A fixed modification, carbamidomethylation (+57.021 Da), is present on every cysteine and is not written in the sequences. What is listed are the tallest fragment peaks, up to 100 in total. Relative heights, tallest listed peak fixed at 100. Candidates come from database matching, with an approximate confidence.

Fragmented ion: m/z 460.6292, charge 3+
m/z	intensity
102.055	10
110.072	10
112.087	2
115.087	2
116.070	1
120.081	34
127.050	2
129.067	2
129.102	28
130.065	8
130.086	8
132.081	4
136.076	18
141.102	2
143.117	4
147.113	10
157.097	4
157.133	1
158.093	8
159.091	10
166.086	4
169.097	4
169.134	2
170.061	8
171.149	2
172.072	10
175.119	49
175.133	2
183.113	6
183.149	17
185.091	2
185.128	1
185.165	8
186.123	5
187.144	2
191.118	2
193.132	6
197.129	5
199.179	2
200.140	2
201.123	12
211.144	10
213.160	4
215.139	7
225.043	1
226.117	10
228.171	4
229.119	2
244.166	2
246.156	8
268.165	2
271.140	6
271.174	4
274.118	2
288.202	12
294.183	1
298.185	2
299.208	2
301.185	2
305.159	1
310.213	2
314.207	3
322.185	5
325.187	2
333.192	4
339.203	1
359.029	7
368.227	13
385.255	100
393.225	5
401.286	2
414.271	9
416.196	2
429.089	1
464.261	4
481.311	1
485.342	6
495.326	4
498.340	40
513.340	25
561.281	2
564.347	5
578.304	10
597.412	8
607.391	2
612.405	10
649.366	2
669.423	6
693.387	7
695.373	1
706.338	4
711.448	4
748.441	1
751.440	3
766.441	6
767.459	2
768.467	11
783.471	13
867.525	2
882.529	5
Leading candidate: KATLVVGNVLPLR (65%) or KATLVVGNVLPIR (30%)
Peak identities under the best match:
ion	m/z
y1 +R	175.119
y2 +L	288.202
y3 +P	385.255
y3^2	193.132
y4 +L	498.340
y5 +V	597.412
y5^2	299.208
y6 +N	711.448
y7 +G	768.467
y8 +V	867.525
b2 +KA	200.140
b3 +T	301.185
b4 +L	414.271
b5 +V	513.340
b6 +V	612.405
b7 +G	669.423
b8 +N	783.471
b9 +V	882.529
y1-17	158.093
y2-17	271.174
y3-17	368.227
y4-17	481.311
y7-17	751.440
b2-17	183.113
b5-18	495.326
b8-17	766.441
a5	485.342
internal VG-28	129.102
internal VG	157.097
internal GN	172.072
internal LP-28	183.149
internal LV-28	185.165
internal TL-28	187.144
internal TL-18	197.129
internal LP	211.144
internal LV	213.160
internal TL	215.139
internal VGN	271.140
internal VLP	310.213
internal TLV	314.207
imm R-17	112.087

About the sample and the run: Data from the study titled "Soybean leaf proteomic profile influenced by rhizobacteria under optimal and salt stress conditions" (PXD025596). Taxonomy: Glycine max. Sample conditions: material: leaf; setting: growth chamber, vermiculite; time: 28 days after planting. The sample was digested using trypsin. Instrument = Q Exactive HF.